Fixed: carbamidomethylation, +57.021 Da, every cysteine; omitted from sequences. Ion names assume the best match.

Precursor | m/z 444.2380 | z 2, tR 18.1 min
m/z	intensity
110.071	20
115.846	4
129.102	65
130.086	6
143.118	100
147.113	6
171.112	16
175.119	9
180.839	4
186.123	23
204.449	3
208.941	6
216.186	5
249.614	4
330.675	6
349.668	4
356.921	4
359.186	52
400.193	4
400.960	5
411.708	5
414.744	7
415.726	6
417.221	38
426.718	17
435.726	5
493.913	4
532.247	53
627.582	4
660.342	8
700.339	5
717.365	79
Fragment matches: y1 = 175.119, y3 = 417.221, y4 = 532.247, y5 = 660.342, y5²⁺ = 330.675, y6 = 717.365, y6²⁺ = 359.186, y7²⁺ = 415.726, b2 = 171.112, y3-NH3 = 400.193, y6-NH3 = 700.339, a2 = 143.118, prec-NH3²⁺ = 435.726, GK internal = 186.123
Peptide call: GLGKDNQR, probability 99%
Molecular formula: C35H62N14O13
Mass error: -0.7 ppm
Bonds covered: 6 of 7
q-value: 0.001
Source protein: Alpha-mannosidase 2C1 (MAN2C1, Q9NTJ4)
Taxon: Homo sapiens

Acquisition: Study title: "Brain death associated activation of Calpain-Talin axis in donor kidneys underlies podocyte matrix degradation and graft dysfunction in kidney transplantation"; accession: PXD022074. Organism(s): Homo sapiens. Proteolysis: trypsin. The measurements were made on Q Exactive HF.